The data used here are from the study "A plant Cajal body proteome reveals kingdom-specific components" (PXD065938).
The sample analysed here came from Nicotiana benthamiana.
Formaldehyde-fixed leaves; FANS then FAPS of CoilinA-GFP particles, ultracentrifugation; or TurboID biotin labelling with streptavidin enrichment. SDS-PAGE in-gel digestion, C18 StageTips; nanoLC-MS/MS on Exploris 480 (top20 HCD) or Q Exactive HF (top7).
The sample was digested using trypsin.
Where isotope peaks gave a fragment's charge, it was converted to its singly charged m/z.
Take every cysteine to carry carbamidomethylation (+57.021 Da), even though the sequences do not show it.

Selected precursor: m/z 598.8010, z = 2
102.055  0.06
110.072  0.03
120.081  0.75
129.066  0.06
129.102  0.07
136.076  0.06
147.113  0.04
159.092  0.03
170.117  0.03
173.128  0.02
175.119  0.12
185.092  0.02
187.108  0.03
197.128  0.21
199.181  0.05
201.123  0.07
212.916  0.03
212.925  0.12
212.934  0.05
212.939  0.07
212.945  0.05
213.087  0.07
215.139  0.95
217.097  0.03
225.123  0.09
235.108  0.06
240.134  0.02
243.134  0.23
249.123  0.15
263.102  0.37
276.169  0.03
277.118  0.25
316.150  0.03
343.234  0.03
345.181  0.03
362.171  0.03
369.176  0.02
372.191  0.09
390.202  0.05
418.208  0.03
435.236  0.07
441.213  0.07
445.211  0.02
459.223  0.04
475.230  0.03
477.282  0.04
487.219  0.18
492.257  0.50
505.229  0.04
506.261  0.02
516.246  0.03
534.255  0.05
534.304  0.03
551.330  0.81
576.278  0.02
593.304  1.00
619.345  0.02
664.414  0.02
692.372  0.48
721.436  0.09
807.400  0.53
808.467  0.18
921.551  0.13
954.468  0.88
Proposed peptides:
  EIFDVTGPYR [0.99]
Modifications: none; Calculated mass: 1195.5873 Da; Precursor error: +0.1 ppm; Backbone bonds with an ion: 7 of 9; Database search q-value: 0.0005; Measured neutral mass: 1195.587 Da
Peak labels:
- 102.06: a1
- 120.08: immonium F
- 136.08: immonium Y
- 173.13: int VT-CO
- 175.12: y1
- 201.12: int VT
- 215.14: a2
- 225.12: b2-H2O
- 235.11: int FD-CO
- 243.13: b2
- 263.10: int FD
- 316.15: int DVT
- 362.17: int FDV
- 372.19: b3-H2O
- 390.20: b3
- 418.21: y3-NH3
- 435.24: y3
- 475.23: y4-NH3
- 487.22: b4-H2O
- 492.26: y4
- 505.23: b4
- 576.28: y5-NH3
- 593.30: y5
- 692.37: y6
- 807.40: y7
- 954.47: y8